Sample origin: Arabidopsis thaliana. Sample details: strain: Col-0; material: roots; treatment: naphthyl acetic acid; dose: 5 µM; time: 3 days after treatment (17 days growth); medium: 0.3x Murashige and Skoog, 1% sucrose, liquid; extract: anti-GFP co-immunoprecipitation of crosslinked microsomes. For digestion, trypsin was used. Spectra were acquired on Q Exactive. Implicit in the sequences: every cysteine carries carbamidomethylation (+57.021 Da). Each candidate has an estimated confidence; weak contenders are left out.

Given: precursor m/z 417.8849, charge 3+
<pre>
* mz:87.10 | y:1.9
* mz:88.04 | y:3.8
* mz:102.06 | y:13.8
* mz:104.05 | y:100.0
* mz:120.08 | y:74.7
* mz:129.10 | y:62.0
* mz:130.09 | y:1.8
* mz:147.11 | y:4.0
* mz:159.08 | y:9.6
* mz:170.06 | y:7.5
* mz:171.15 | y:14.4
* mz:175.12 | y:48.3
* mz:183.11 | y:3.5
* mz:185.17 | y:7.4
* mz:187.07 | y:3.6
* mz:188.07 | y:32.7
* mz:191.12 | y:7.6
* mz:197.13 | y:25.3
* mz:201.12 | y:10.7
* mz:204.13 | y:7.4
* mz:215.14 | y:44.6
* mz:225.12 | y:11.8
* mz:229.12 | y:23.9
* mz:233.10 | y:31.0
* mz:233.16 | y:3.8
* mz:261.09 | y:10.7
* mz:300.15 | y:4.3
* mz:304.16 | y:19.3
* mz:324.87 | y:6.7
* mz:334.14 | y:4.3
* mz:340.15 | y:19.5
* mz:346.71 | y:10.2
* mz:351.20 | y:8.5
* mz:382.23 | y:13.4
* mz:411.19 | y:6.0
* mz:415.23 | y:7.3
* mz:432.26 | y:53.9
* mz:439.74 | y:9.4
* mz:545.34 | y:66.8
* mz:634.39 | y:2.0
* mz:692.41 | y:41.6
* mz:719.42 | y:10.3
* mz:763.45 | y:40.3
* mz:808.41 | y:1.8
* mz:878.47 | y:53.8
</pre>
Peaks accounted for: 104.05 (M immonium), 120.08 (F immonium), 545.34 (y4), 432.26 (y3), 878.47 (y7), 175.12 (y1), 692.41 (y5), 763.45 (y6), 233.10 (a2), 229.12 (LD internal), 304.16 (y2), 102.06 (E immonium), 382.23 (y6^2), 261.09 (b2), 201.12 (LD-28 internal), 346.71 (y5^2), 159.08 (DA-28 internal), 439.74 (y7^2), 415.23 (y3-17), 334.14 (DAF internal), 300.15 (LDA internal), 88.04 (D immonium), 187.07 (DA internal)
Plausible peptides:
1) MELDAFLKER, 99%
Elemental formula: C55H90N14O17S | Theoretical neutral mass: 1250.6329 Da | Precursor mass error: -0.0 ppm | Share of listed intensity explained: 69% | Backbone bonds with an ion: 8 of 9 | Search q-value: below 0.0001 | Protein: ATP synthase subunit alpha, mitochondrial (ATPA, P92549) | Location: 493-502 | Protein's organism: Arabidopsis thaliana | Measured neutral mass: 1250.633 Da | Stretches of unproven order: M1-E2